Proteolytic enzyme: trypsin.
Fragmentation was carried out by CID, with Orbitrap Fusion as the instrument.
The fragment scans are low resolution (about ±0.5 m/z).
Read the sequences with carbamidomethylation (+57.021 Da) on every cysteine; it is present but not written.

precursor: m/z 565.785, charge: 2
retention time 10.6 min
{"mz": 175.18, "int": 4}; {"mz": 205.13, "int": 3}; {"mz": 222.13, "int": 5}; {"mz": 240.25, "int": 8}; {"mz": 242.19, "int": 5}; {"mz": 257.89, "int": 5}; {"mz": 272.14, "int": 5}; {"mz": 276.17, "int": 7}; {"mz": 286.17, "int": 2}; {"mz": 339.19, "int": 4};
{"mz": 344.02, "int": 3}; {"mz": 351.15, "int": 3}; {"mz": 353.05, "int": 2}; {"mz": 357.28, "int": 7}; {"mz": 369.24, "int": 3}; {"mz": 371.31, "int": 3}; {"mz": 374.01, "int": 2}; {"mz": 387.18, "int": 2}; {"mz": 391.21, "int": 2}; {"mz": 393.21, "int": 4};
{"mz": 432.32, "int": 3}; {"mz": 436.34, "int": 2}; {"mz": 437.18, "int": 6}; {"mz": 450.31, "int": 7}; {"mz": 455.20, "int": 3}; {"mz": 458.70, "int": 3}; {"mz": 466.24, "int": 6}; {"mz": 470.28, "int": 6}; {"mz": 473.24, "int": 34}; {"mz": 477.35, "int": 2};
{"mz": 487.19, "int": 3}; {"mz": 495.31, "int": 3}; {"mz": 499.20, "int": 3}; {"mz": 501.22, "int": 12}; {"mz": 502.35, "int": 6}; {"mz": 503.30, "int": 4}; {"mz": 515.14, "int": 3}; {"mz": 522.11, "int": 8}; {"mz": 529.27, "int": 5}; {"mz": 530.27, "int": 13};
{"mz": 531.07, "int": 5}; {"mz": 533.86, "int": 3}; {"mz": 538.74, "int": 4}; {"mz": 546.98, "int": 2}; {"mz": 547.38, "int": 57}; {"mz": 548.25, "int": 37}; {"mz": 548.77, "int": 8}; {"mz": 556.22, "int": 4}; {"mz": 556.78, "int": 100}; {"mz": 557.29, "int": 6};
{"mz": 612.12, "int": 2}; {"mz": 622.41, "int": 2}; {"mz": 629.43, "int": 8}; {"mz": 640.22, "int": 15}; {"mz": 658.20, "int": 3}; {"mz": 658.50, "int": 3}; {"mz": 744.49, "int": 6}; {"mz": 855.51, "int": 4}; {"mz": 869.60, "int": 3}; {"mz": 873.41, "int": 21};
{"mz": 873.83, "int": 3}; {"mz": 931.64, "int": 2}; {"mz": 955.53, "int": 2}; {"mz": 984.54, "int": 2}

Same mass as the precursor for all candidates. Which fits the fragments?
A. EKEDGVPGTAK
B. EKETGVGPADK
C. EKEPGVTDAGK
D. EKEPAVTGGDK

A. Totals of matched b and y ions: 12 for A, 10 for B, 9 for C and 9 for D.

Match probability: 0.99
Explained peaks:
473.24	y5
629.43	y7
744.49	y8
873.41	y9
501.22	y10(2+)
387.18	b3
658.20	b6
455.20	y5-H2O
855.51	y9-H2O
240.25	b2-H2O
369.24	b3-H2O
640.22	b6-H2O
556.78	p-H2O(2+)